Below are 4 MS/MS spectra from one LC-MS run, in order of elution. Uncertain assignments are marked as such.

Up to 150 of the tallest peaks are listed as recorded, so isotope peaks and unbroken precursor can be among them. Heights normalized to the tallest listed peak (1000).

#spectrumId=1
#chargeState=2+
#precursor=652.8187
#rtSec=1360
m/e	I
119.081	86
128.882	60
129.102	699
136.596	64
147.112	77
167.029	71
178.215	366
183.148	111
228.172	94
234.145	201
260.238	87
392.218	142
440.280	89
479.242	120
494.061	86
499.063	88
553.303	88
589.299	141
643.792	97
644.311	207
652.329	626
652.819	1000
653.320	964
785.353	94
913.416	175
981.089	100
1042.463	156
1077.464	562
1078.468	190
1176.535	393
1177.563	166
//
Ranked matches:
1) KVD(-h2o)DGSELSSASK (0.35)
2) KVDD(-h2o)GSELSSASK (0.35)
3) KVDDGS(-h2o)ELSSASK (0.10)
Positional isomers that this scan does not fully resolve.
Measured neutral mass: 1303.623 Da
Assignments (top candidate): 129.102: y1-H2O | 147.112: y1 | 228.172: b2 | 234.145: y2 | 392.218: y4 | 479.242: y5 | 644.311: parent-NH3^2 | 652.819: parent^2 | 653.320: parent^2 13C | 913.416: b9 | 1077.464: y11 | 1078.468: y11 13C | 1176.535: y12

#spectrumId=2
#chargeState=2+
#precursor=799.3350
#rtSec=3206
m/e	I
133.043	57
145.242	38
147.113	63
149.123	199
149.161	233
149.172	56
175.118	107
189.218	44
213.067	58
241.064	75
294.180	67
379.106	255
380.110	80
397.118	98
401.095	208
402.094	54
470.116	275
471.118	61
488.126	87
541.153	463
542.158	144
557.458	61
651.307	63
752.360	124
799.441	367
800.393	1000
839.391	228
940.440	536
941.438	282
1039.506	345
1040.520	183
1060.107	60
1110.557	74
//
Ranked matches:
1) C(pyrocam)PC(cam)SAVTSTGSC(cam)SIK (0.75)
Measured neutral mass: 1596.655 Da
Assignments: 133.043: imm C(cam) | 147.113: y1 | 213.067: a2 | 241.064: b2 | 401.095: b3 | 470.116: b4-H2O | 471.118: b4-H2O 13C | 488.126: b4 | 541.153: b5-H2O | 542.158: b5-H2O 13C | 651.307: y6 | 752.360: y7 | 839.391: y8 | 940.440: y9 | 941.438: y9 13C | 1039.506: y10

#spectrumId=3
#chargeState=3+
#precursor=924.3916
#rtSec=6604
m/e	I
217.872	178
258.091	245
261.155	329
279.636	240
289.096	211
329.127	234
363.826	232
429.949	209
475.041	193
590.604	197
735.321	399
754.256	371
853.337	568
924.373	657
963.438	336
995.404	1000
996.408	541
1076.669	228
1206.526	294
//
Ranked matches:
1) C(pyrocam)WAHSEVAAPC(cam)ALENEDIC(cam)QWNK (0.35)
Measured neutral mass: 2770.153 Da
Assignments: 258.091: internal PC(cam) | 261.155: y2 | 279.636: y4-NH3^2 | 289.096: internal C(cam)Q | 329.127: internal APC(cam) | 735.321: y5 | 754.256: b6 | 853.337: b7 | 963.438: y7 | 995.404: b9 | 996.408: b9 13C | 1206.526: y9

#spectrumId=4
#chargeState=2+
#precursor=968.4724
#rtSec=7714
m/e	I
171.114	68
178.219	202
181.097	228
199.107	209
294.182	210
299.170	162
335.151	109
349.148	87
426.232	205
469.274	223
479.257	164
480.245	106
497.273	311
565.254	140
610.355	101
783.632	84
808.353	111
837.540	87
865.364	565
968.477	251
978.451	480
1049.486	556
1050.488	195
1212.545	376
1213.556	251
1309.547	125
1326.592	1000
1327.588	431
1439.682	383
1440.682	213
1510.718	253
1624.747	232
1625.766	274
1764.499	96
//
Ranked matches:
1) PTINAINYALGNEMVC(cam)R (0.99)
Mods: carbamidomethylation on C16 | Formula: C82H134N24O26S2 | Calculated mass: 1934.9343 Da | From protein: RPE-retinal G protein-coupled receptor (RGR, P47804) | Measured neutral mass: 1934.930 Da | Termini: one end was not made by the enzyme | Residues whose order the peaks leave open: P1-T2, N12-E13, M14-V15, C16-R17
Assignments: 171.114: a2 | 181.097: b2-H2O | 199.107: b2 | 294.182: b3-H2O | 299.170: internal INA | 335.151: y2 | 349.148: internal NYA | 426.232: b4 | 469.274: a5 | 479.257: b5-H2O | 480.245: b5-NH3 | 497.273: b5 | 565.254: y4 | 610.355: b6 | 808.353: y6 | 865.364: y7 | 968.477: parent^2 | 978.451: y8 | 1049.486: y9 | 1050.488: y9 13C | 1212.545: y10 | 1213.556: y10 13C | 1309.547: y11-NH3 | 1326.592: y11 | 1327.588: y11 13C | 1439.682: y12 | 1440.682: y12 13C | 1510.718: y13 | 1624.747: y14

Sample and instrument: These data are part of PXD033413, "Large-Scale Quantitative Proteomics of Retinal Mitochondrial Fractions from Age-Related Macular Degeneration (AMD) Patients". Origin (species): Homo sapiens. Conditions of this sample: material: retinal pigment epithelium, organelle-enriched fraction; clinical group: early AMD (Minnesota Grading System stage 2). Digestion: trypsin. Instrument | Orbitrap Fusion Lumos.